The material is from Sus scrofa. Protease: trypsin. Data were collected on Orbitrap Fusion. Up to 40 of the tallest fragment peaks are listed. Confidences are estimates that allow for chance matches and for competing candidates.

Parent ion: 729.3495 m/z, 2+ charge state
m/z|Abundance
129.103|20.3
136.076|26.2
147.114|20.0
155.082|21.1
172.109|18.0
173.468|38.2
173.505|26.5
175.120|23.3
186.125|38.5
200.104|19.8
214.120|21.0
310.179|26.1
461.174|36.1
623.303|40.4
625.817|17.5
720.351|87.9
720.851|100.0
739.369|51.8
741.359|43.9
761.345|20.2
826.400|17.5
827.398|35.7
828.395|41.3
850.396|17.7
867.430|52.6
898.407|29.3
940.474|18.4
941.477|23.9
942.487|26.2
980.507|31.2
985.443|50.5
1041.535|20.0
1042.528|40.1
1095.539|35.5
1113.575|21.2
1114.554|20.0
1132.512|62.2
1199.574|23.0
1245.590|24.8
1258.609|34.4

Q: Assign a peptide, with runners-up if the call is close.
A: QAYDLQSDNIYK
Assignment confidence: near certain, 99%

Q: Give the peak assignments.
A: 129.103 -> y1-H2O, 136.076 -> immonium Y, 147.114 -> y1, 172.109 -> a2, 200.104 -> b2, 310.179 -> y2, 461.174 -> b4-NH3, 720.351 -> parent-H2O++, 720.851 -> parent-NH3++, 739.369 -> y6, 850.396 -> y7-NH3, 867.430 -> y7, 980.507 -> y8, 1095.539 -> y9, 1258.609 -> y10